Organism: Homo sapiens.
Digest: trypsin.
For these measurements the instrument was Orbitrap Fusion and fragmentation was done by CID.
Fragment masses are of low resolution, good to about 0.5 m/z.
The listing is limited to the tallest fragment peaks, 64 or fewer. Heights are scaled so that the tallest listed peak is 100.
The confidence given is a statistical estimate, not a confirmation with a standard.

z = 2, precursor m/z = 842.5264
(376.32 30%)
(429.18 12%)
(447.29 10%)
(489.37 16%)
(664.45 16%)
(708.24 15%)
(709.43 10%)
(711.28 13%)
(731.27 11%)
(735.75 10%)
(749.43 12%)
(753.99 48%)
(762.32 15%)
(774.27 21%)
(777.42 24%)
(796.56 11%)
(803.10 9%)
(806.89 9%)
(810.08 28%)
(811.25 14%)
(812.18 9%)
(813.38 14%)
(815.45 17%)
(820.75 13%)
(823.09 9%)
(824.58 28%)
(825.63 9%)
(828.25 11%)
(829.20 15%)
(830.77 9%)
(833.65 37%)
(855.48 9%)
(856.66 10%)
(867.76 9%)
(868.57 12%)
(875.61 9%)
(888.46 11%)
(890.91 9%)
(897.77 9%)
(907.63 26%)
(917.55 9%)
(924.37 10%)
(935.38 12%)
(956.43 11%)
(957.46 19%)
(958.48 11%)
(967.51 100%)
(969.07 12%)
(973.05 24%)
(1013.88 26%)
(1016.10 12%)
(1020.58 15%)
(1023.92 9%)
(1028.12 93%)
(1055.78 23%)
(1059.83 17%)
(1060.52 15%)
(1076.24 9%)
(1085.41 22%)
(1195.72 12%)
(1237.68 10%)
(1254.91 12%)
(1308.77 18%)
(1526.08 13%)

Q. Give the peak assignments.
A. 376.32 (y1) | 749.43 (y4) | 907.63 (y6) | 1020.58 (y7) | 1254.91 (y9) | 664.45 (b4) | 777.42 (b5) | 1195.72 (b9) | 1308.77 (b10) | 917.55 (b7-H2O) | 489.37 (y2 or a3) | 833.65 (precursor-H2O++)

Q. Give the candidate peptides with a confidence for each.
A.
- [TMT6plex]-SLSFLGTFILK[TMT6plex]: firm, 99%